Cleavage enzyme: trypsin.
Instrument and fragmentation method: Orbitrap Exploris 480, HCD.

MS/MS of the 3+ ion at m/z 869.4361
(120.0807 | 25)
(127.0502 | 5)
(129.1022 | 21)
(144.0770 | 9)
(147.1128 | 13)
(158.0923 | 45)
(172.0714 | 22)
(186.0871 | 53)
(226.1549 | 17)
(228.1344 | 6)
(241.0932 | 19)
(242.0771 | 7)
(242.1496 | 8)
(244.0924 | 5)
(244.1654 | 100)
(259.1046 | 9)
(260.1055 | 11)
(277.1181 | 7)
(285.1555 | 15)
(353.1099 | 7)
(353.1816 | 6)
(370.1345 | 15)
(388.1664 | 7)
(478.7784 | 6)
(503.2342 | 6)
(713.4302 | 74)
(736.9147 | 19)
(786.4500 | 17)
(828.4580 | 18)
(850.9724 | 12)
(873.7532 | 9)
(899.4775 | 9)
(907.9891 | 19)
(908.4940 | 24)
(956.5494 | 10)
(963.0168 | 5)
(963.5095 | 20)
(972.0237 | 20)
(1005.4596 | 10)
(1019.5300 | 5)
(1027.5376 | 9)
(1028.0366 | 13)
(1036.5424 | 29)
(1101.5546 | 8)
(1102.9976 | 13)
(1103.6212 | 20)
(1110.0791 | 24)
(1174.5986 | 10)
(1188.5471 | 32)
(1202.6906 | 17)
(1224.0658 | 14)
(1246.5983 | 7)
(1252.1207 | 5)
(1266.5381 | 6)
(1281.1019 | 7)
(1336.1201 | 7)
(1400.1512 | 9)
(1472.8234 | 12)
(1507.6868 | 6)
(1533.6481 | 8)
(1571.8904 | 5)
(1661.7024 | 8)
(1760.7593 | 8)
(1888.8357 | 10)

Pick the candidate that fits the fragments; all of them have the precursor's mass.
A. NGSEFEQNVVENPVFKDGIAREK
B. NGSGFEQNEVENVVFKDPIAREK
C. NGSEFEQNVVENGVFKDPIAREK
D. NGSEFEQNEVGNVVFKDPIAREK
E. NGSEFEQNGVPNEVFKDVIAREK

D fits best.

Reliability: confident, 99%
Peak assignments:
  713.4302 y6
  1036.5424 y18(2+)
  120.0807 imm F
  908.4940 y16(2+)+i
  1110.0791 y19(2+)
  172.0714 b2
  129.1022 y1-18
  1103.6212 y9
  963.5095 y17-17(2+)
  972.0237 y17(2+)
  241.0932 b3-18
  736.9147 y13(2+)
  907.9891 y16(2+)
  828.4580 y7
  786.4500 y14(2+)
  1202.6906 y10
  370.1345 b4-18
  1028.0366 y18-17(2+)
  147.1128 y1
  850.9724 y15(2+)
  1472.8234 y13
  1174.5986 y20(2+)
  956.5494 y8
  259.1046 b3
  144.0770 a2
  899.4775 y16-17(2+)
  1027.5376 y18-18(2+)
  1101.5546 y19-17(2+)
  277.1181 internal EF
  242.0771 b3-17
  478.7784 y8(2+)
  963.0168 y17-18(2+)
  1571.8904 y14
  244.0924 internal NE